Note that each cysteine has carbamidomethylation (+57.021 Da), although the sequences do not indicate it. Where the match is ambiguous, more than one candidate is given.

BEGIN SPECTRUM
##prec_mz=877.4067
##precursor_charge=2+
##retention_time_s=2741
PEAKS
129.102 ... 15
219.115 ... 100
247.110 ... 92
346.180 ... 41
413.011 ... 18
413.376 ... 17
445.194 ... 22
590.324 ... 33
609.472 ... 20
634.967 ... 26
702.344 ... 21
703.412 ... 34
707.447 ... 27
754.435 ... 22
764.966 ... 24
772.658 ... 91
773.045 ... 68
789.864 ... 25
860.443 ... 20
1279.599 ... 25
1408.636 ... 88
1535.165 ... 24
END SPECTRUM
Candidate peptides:
  M(+15.99)VVEDCTEALKNNSK (high, 90%)
Formula: C70H120N20O28S2; Monoisotopic mass: 1752.8022 Da; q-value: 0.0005; From protein: TOM70 (MEDL_47691, A0A8S3TN41); Measured neutral mass: 1752.799 Da; Order taken from the database: M1-V2, D5-A9, K11-K15
Assigned peaks:
y5+ 590.324
y6+ 703.412
y11+ 1279.599
y12+ 1408.636
b2+ 247.110
b3+ 346.180
y1-H2O+ 129.102
a2+ 219.115

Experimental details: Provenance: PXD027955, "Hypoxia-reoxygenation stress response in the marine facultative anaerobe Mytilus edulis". Source species: Mytilus edulis. Recorded for this sample: material: digestive gland mitochondria; extract: phosphoprotein enrichment; treatment: normoxic control. The protease here was trypsin. For these measurements the instrument was Q Exactive.